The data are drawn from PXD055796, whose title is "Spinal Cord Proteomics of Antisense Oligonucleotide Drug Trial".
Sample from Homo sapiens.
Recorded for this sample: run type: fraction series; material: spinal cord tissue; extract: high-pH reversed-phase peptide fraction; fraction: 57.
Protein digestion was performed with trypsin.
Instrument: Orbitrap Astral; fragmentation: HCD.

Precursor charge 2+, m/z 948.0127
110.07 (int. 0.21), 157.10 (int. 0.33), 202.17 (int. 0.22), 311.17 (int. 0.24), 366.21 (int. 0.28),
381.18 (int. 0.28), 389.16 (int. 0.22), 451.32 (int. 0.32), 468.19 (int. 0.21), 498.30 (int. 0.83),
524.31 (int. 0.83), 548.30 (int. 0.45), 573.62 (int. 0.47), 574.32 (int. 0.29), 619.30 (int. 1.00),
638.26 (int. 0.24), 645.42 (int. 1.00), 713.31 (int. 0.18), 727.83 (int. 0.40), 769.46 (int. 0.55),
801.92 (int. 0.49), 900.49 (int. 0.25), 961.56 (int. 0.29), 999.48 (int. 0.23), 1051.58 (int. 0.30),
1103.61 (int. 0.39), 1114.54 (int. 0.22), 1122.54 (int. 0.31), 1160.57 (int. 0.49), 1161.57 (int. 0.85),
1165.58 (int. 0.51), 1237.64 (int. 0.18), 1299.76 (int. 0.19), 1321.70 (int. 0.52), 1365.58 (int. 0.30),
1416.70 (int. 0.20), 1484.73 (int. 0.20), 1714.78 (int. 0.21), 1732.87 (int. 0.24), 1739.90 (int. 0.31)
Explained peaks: 645.42 [y3] | 1103.61 [y7] | 451.32 [y1] | 1122.54 [b7]
Best hit: (+304.21)-TEEQMAQQPPK(+304.21)
Probability correct: 90%
PTMs: a TMTpro tag on the N-terminus and a TMTpro tag on K11 | Share of listed intensity explained: 13% | Bond coverage: 4 of 10 | Measured neutral mass: 1894.011 Da | Residues whose order the peaks leave open: T1-Q4, M5-Q7